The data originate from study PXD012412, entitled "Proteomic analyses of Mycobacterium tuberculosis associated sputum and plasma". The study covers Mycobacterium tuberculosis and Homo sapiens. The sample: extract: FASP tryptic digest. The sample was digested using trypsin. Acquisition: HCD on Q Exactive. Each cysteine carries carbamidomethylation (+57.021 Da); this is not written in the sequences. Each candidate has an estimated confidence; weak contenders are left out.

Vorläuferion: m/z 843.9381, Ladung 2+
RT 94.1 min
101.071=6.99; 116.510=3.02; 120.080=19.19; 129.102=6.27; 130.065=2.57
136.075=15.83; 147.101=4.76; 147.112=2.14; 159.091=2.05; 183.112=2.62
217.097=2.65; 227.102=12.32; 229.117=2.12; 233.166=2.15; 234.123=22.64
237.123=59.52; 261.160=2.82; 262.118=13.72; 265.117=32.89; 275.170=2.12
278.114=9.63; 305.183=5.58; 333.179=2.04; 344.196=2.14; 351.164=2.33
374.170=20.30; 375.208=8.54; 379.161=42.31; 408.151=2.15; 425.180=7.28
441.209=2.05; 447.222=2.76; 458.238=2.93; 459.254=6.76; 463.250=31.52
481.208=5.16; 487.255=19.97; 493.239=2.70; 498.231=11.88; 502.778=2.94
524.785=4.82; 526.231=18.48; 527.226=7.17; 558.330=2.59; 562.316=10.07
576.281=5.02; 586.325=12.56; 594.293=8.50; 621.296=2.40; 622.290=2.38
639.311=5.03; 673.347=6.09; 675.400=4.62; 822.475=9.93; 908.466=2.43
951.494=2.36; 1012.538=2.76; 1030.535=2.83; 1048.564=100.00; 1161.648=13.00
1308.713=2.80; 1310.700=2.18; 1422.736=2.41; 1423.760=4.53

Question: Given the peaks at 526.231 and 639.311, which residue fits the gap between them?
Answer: The gap equals 113.080 and corresponds to leucine or isoleucine (L/I), which has a residue mass of 113.084.

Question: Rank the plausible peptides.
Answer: TYNFLPEFLVSTQK (prob. 99%)

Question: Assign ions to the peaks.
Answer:
* 101.071 = immonium Q
* 120.080 = immonium F
* 129.102 = y1-18
* 136.075 = immonium Y
* 147.112 = y1
* 227.102 = internal PE
* 233.166 = internal FL-28
* 234.123 = internal NF-28
* 237.123 = a2
* 261.160 = internal FL
* 262.118 = internal NF
* 265.117 = b2
* 275.170 = y2
* 278.114 = internal YN
* 351.164 = a3
* 374.170 = internal PEF
* 379.161 = b3
* 425.180 = internal YNF
* 463.250 = y4
* 487.255 = internal FLPE
* 498.231 = a4
* 524.785 = y9^2
* 526.231 = b4
* 562.316 = y5
* 586.325 = internal PEFLV
* 621.296 = b5-18
* 622.290 = b5-17
* 639.311 = b5
* 675.400 = y6
* 822.475 = y7
* 1048.564 = y9
* 1161.648 = y10
* 1308.713 = y11